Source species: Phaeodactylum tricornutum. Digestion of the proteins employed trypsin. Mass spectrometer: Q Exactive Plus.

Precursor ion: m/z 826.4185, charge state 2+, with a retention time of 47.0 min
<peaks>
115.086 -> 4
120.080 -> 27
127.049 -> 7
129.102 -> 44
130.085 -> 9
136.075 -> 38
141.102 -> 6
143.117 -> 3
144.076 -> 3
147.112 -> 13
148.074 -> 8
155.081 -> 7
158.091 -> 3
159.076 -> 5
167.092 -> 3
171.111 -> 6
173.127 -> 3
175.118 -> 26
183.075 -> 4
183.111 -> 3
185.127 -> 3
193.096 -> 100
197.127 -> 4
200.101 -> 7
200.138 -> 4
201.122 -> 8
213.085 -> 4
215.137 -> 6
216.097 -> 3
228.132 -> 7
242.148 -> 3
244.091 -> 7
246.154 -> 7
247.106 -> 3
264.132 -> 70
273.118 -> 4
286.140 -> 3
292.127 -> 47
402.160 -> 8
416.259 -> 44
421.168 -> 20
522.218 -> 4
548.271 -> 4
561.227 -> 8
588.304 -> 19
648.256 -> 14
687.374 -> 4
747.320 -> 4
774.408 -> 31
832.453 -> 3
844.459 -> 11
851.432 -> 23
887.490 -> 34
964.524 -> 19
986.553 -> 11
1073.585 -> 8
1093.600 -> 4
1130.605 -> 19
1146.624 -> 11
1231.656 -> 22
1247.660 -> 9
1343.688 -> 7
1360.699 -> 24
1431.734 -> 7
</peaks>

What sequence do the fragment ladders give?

Neutral precursor mass: 1650.822 Da, from m/z 826.4185 at charge 2+.

y series | from C-terminus | start H2O + H+ (19.018):
y1 175.118: +156.100 = R
y2 246.154: +71.036 = A
y4 416.259: +170.105 = a gap that could be A + V, or G + L/I
y6 588.304: +172.045 = a gap that could be D + G
y7 687.374: +99.070 = V
y8 774.408: +87.034 = S
y9 887.490: +113.082 = L/I
y10 986.553: +99.063 = V
y11 1073.585: +87.032 = S
y12 1130.605: +57.020 = G
y13 1231.656: +101.051 = T
y14 1360.699: +129.043 = E
y15 1431.734: +71.035 = A
MH+ minus the last y ion: 220.10 = Y with the terminal +57.02

b series | from N-terminus | start H+ (1.007):
b2 292.127: +291.120 = a gap that could be Q + Y
b3 421.168: +129.041 = E
b4 522.218: +101.050 = T

Sequence with mass gaps: [Carbamidomethyl]-YAETGSVLSV<172.045><170.105>AR. L stands for leucine or isoleucine, which have the same mass.

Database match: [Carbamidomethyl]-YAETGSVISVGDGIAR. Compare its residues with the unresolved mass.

- GD: calculated 172.048, observed 172.045
- GI: calculated 170.106, observed 170.105
Calculated mass 1650.821 Da; observed 1650.822 Da.

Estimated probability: 85%
Identified fragments: immonium Y 136.08 | int. GI-CO 143.12 | y1-NH3 158.09 | int. TG 159.08 | int. GI 171.11 | int. IS-CO 173.13 | y1 175.12 | int. IS-H2O 183.11 | int. IA 185.13 | a1 193.10 | int. IS 201.12 | int. GIA 242.15 | y2 246.15 | a2 264.13 | int. DGI 286.14 | b2 292.13 | y4 416.26 | b3 421.17 | b4 522.22 | b5-H2O 561.23 | y6 588.30 | b6-H2O 648.26 | y7 687.37 | b7-H2O 747.32 | y8 774.41 | y9 887.49 | y10 986.55 | y11 1073.59 | y12 1130.61 | y13 1231.66 | y14-NH3 1343.69 | y14 1360.70 | y15 1431.73